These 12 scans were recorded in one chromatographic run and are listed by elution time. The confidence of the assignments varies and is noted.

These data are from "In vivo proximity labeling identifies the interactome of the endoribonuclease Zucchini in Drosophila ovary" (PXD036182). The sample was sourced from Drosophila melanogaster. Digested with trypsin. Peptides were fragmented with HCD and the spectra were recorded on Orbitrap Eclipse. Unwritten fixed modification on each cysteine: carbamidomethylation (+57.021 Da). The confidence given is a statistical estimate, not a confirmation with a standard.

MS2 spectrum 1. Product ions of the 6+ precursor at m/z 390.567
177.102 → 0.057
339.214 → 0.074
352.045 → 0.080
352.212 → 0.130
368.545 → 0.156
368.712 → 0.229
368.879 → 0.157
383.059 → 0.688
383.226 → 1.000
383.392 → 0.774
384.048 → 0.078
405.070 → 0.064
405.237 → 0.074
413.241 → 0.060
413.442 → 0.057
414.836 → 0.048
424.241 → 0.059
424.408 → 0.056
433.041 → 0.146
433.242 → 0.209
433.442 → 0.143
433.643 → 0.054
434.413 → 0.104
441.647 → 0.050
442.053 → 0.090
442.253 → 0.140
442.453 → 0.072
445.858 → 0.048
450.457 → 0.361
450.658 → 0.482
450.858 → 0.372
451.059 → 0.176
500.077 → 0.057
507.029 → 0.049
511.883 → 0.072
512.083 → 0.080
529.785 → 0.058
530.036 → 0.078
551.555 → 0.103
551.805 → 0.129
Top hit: none found

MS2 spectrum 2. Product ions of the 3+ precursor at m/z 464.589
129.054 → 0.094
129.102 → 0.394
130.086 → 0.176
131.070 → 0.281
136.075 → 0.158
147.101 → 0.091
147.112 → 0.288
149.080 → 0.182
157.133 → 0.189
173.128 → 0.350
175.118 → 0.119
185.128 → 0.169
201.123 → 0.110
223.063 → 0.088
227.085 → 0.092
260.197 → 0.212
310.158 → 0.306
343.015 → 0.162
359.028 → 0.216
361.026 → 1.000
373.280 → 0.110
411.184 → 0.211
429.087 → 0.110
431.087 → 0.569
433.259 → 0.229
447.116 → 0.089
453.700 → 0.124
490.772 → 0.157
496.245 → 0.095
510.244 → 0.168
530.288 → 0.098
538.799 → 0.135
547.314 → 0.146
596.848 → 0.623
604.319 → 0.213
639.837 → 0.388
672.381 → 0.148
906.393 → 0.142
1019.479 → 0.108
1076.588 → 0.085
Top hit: YTNDGIQGGLLIK
Reliability: moderate, 75%
Competing matches: LADANFLKATAEK - very low, 10%
The evidence is split between these peptides.
Matched peaks (top candidate): {"129.102": "y1-H2O", "130.086": "y1-NH3", "136.075": "immonium Y", "147.112": "y1", "260.197": "y2", "373.280": "y3", "906.393": "b9", "1019.479": "b10"}

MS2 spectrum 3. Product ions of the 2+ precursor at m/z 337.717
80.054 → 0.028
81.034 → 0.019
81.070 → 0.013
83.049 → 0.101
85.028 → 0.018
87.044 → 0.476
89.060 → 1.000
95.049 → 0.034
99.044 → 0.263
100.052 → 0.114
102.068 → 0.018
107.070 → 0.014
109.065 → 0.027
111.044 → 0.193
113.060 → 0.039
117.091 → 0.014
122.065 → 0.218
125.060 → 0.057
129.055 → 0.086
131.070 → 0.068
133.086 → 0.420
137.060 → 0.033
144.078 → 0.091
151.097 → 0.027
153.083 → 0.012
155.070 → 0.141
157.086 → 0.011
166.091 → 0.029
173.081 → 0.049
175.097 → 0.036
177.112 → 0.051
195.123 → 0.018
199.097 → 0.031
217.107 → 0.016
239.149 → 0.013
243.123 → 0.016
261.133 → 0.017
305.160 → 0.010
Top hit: no peptide assigned

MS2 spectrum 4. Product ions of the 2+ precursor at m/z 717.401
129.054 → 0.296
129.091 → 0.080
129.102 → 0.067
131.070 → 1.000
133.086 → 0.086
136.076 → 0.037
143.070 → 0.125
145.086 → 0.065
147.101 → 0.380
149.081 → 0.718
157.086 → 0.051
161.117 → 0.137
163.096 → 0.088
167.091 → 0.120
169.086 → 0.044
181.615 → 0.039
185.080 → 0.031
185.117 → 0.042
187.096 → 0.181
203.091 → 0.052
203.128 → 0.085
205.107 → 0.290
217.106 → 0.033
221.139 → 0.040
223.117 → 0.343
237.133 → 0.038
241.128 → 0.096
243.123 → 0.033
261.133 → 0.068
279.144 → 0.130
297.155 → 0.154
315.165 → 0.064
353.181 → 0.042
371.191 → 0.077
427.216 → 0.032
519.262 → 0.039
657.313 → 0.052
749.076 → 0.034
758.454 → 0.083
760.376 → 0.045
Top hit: no reliable match

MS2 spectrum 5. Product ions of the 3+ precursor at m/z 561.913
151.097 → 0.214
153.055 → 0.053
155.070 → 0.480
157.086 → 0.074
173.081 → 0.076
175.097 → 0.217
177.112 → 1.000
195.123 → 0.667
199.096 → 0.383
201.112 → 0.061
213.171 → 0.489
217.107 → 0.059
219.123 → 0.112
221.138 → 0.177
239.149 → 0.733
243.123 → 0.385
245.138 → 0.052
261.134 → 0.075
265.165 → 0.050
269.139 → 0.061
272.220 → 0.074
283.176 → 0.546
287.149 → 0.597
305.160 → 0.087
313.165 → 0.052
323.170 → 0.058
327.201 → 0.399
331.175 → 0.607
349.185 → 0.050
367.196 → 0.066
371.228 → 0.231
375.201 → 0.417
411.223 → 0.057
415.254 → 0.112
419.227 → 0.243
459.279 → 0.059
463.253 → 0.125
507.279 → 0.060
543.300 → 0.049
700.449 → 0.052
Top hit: no reliable match

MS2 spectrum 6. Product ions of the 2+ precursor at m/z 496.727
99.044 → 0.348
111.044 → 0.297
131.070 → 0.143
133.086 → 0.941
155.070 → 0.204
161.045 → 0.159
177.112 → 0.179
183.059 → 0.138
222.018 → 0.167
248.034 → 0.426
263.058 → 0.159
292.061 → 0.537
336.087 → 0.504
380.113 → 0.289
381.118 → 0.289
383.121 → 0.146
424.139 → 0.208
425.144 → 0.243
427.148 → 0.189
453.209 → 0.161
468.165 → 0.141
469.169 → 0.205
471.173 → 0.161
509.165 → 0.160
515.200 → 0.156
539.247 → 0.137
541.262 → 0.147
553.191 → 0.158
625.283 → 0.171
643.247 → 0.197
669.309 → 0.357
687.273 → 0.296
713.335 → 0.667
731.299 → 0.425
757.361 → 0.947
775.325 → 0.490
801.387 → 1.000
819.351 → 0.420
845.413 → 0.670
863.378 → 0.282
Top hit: none found

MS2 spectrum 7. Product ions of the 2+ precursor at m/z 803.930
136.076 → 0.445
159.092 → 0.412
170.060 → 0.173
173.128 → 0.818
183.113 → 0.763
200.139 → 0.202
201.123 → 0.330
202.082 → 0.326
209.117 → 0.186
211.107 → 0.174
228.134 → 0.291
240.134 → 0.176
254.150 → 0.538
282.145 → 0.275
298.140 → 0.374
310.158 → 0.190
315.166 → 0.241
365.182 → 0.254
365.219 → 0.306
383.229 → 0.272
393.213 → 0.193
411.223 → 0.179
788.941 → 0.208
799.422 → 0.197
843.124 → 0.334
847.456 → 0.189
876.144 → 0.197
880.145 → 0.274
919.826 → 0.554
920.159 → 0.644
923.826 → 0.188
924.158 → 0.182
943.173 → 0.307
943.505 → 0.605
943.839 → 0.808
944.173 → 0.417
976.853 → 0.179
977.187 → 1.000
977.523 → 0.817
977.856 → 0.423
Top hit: no reliable match

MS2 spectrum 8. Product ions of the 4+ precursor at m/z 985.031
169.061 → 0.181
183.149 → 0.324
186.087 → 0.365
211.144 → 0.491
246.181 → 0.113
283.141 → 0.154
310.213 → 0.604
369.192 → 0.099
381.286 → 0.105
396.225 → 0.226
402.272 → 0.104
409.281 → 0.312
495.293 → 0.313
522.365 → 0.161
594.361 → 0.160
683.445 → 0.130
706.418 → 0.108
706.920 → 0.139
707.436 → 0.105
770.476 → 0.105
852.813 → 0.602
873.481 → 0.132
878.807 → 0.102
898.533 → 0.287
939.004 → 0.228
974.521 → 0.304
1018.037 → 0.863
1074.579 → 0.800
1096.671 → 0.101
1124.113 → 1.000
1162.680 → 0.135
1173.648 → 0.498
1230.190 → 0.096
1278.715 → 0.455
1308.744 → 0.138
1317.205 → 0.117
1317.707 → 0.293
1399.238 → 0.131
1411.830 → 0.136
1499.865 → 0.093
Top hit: no confident match

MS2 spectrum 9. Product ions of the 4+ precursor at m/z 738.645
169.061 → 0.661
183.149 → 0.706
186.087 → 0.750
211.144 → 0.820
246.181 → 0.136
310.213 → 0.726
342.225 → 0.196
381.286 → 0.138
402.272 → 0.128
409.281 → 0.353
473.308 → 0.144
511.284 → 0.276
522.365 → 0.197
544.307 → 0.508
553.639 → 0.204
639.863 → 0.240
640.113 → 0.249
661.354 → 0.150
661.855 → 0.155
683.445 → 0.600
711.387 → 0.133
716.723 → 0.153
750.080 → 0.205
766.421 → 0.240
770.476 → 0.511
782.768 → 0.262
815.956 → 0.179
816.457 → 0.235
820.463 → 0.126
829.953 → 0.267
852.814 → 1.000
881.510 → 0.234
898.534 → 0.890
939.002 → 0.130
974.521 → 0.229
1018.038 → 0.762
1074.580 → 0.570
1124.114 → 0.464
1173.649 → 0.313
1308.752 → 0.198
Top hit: unidentified

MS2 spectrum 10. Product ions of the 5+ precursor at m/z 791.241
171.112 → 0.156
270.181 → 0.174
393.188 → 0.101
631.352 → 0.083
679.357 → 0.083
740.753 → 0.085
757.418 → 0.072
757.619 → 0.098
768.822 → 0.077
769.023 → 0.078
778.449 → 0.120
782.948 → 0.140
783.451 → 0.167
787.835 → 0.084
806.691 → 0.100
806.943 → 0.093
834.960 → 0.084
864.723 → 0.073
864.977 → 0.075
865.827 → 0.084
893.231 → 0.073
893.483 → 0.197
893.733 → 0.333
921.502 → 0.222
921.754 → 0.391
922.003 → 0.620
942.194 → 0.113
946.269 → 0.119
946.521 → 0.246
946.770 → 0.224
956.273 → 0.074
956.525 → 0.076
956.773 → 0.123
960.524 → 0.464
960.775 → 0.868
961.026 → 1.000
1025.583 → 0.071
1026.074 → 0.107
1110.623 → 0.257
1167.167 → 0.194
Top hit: no reliable match

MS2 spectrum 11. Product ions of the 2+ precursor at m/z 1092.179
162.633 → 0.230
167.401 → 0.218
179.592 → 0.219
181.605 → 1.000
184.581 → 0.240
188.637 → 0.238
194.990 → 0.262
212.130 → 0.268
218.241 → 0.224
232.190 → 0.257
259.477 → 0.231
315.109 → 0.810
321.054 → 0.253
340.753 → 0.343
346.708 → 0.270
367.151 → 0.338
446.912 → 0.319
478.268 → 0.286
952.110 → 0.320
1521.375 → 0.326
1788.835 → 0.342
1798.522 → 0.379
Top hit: none found

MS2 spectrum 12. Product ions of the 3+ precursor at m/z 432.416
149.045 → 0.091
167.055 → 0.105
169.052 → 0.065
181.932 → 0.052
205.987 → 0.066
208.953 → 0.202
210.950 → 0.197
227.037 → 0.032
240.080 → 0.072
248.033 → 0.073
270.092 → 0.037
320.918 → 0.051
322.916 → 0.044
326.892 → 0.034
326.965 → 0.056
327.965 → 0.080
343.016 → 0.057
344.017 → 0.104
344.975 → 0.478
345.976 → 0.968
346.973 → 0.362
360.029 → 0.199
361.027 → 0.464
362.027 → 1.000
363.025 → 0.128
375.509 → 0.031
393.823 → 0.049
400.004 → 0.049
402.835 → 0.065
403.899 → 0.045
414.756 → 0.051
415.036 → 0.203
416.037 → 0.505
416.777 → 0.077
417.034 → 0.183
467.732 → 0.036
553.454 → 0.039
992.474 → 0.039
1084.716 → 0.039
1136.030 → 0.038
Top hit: unassigned